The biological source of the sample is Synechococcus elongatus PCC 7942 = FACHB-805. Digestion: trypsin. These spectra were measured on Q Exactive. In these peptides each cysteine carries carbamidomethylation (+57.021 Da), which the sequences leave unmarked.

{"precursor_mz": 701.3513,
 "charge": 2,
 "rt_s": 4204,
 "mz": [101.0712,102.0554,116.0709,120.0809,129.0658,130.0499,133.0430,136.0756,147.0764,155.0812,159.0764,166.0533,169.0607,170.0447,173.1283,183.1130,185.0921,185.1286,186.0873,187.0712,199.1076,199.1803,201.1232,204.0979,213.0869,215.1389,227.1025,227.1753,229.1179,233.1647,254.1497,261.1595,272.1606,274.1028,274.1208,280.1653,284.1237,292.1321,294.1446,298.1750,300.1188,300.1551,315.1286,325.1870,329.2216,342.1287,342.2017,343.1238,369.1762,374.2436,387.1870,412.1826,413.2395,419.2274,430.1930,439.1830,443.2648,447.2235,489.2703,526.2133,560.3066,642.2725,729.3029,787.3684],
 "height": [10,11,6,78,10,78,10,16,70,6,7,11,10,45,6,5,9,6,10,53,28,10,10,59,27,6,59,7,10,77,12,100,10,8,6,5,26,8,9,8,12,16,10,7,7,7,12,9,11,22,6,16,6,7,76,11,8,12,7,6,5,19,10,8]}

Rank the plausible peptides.
LFILDASPDPEGQ (confidence 0.99)

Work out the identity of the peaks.
147.08 [y1], 204.10 [y2], 430.19 [y4], 642.27 [y6], 729.30 [y7], 261.16 [b2], 374.24 [b3], 129.07 [y1-H2O], 130.05 [y1-NH3], 186.09 [y2-H2O], 187.07 [y2-NH3], 315.13 [y3-H2O], 412.18 [y4-H2O], 233.16 [a2], 159.08 [int(AS)], 185.09 [int(SP)], 199.11 [int(PE-CO)], 199.18 [int(IL-CO)], 201.12 [int(LD-CO)], 213.09 [int(PD)], 227.10 [int(PE)], 227.18 [int(IL)], 229.12 [int(LD)], 274.10 [int(DAS)], 284.12 [int(PEG)], 300.12 [int(SPD)], 300.16 [int(LDA)], 342.13 [int(DPE)], 342.20 [int(ILD)], 387.19 [int(LDAS)], 413.24 [int(ILDA)], 439.18 [int(PDPE)], 489.27 [int(FILD)], 101.07 [Q immonium], 102.06 [E immonium], 120.08 [F immonium]

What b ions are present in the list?
b2 and b3.